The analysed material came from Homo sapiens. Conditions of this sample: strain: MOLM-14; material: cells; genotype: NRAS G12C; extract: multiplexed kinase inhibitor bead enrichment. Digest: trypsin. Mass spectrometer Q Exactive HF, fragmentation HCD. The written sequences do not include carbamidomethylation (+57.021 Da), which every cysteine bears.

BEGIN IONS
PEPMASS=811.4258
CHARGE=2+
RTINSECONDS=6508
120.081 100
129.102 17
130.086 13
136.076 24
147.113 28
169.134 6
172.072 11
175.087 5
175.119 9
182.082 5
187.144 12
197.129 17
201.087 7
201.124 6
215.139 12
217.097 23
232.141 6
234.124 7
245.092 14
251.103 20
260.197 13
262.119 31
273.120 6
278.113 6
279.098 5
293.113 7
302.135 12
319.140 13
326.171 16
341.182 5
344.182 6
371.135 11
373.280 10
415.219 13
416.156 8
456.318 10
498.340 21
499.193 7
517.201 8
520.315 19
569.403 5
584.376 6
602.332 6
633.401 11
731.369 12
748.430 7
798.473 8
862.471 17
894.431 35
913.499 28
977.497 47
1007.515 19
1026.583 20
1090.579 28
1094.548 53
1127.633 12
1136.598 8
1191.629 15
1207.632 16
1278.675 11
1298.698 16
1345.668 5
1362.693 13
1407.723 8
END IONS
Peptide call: LTEALSLYEEQLGR, near certain
Chemical formula: C71H116N18O25
Calculated monoisotopic mass: 1620.8359 Da
Mass error: +0.7 ppm
Protein match: Spermine synthase (SMS, P52788)
Location: 321-334
Species: Homo sapiens
Explained peaks: imm Y 136.076, y1 175.119, a2 187.144, b2-H2O 197.129, b2 215.139, y2 232.141, internal TEA 302.135, b3-H2O 326.171, b3 344.182, b4 415.219, y5 602.332, y6 731.369, y7 894.431, y8 1007.515, y9 1094.548, y10 1207.632, y11 1278.675, y12 1407.723